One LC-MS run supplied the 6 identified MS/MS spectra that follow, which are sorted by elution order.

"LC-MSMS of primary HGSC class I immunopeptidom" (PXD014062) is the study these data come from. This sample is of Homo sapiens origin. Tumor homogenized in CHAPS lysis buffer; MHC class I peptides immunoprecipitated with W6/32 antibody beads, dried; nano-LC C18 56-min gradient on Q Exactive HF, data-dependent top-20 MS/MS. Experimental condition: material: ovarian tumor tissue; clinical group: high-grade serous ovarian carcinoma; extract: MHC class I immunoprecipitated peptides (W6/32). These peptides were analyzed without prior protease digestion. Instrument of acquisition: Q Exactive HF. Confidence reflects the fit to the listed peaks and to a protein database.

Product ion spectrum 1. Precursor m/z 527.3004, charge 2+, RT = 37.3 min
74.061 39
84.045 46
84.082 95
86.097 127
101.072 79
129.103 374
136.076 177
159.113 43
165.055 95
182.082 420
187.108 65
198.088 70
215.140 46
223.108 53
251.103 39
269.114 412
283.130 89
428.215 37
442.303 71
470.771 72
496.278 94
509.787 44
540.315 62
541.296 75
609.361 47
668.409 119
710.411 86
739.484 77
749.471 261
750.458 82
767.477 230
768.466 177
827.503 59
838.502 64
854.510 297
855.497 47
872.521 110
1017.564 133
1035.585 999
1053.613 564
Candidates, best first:
* QSKTIKVSY - high
Bond coverage: 6 of 8 | Organism: Homo sapiens
Peak assignments: immonium T (74.061), immonium Q-NH3 (84.045), immonium K-NH3 (84.082), immonium L/I (86.097), a1 (101.072), immonium Y (136.076), VS-CO internal (159.113), y1 (182.082), VS internal (187.108), b2-H2O (198.088), TI internal (215.140), y2-H2O (251.103), y2 (269.114), b4-NH3 (428.215), TIKV internal (442.303), y4 (496.278), b5-H2O (540.315), b5-NH3 (541.296), y5 (609.361), b6-H2O (668.409), y6 (710.411), b7-H2O (767.477), b7-NH3 (768.466), y7 (838.502), b8-H2O (854.510), b8-NH3 (855.497), b8 (872.521)

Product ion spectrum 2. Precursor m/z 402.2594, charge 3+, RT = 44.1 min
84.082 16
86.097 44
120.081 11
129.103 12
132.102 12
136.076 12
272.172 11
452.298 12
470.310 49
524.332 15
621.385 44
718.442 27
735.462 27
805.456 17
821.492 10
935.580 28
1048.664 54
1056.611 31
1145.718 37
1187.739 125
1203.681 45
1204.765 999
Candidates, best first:
* RLLSPPLRPR - fairly high
Bond coverage: 4 of 9 | Organism: Homo sapiens
Peak assignments: immonium L/I (86.097), y2 (272.172), b4-H2O (452.298), b4 (470.310), y4-NH3 (524.332), y5-NH3 (621.385), y6-NH3 (718.442), y6 (735.462), y8 (935.580), y9 (1048.664), p (1204.765)

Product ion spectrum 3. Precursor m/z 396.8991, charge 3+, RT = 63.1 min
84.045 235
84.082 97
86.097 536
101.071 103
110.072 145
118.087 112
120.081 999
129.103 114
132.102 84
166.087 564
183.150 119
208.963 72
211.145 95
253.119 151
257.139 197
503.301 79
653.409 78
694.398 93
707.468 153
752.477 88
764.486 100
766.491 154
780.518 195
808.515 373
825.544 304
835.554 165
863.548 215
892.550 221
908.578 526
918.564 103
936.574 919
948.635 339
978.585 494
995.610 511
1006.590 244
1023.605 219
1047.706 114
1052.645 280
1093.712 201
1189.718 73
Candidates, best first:
* RPRIALTQSF - fairly high
Bond coverage: 4 of 9
Peak assignments: immonium Q-NH3 (84.045), immonium L/I (86.097), immonium Q (101.071), immonium F (120.081), y1 (166.087), y2 (253.119), b9-H2O^2 (503.301), b6 (707.468), a7 (780.518), b7 (808.515), a8 (908.578), b8-H2O (918.564), b8 (936.574), a9 (995.610), b9 (1023.605)

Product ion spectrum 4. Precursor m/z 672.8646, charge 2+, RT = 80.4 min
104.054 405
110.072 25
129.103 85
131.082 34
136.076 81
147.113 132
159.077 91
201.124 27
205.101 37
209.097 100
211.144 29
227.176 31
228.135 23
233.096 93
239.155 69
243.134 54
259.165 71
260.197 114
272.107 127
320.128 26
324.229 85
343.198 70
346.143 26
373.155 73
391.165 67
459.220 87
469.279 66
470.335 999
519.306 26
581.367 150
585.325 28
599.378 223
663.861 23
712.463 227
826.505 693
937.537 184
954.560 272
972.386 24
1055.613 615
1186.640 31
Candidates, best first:
* ASMTQNLEPLLK - high
Bond coverage: 9 of 11 | Organism: Homo sapiens
Peak assignments: immonium M (104.054), y1-H2O (129.103), a2 (131.082), y1 (147.113), b2 (159.077), MT-CO internal (205.101), PL internal (211.144), LL internal (227.176), NL internal (228.135), MT internal (233.096), LE internal (243.134), y2 (260.197), b3-H2O (272.107), SMT internal (320.128), PLL internal (324.229), b4-H2O (373.155), b4 (391.165), y4 (470.335), y9-H2O^2 (519.306), y5-H2O (581.367), y5 (599.378), p-H2O^2 (663.861), y6 (712.463), y7 (826.505), y8-NH3 (937.537), y8 (954.560), y9 (1055.613)

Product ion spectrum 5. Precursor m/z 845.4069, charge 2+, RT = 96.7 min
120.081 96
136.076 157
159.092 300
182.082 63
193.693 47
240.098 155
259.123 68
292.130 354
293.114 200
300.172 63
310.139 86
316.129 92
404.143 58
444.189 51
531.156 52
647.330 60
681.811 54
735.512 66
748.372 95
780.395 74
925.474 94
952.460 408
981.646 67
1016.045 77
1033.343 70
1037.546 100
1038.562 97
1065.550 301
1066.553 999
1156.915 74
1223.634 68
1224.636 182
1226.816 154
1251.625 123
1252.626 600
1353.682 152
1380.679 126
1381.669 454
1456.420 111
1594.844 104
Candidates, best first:
* RQYQATGFLWEQY - high
Bond coverage: 7 of 12 | Organism: Homo sapiens
Peak assignments: immonium F (120.081), immonium Y (136.076), immonium W (159.092), y1 (182.082), y2-H2O (292.130), y2-NH3 (293.114), y2 (310.139), WEQ internal (444.189), b5 (647.330), b6 (748.372), b8 (952.460), a9 (1037.546), b9 (1065.550), a10 (1223.634), b10 (1251.625), b11 (1380.679)

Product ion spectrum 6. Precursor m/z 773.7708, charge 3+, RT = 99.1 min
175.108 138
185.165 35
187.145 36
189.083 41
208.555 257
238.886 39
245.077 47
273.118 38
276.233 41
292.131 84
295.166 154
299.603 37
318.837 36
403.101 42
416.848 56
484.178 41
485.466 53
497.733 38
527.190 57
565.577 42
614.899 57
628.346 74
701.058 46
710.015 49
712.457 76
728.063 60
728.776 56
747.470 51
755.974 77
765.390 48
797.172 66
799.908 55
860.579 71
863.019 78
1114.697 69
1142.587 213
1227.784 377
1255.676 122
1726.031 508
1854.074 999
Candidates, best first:
* VLLKEYRVILPVSVDEYQVG - fairly high
Bond coverage: 7 of 19 | Organism: Homo sapiens
Peak assignments: y2 (175.108), a2 (185.165), DE internal (245.077), YQ internal (292.131), b12^2 (712.457), b13^2 (755.974), b15^2 (863.019), b9 (1114.697), b10 (1227.784), b16 (1854.074)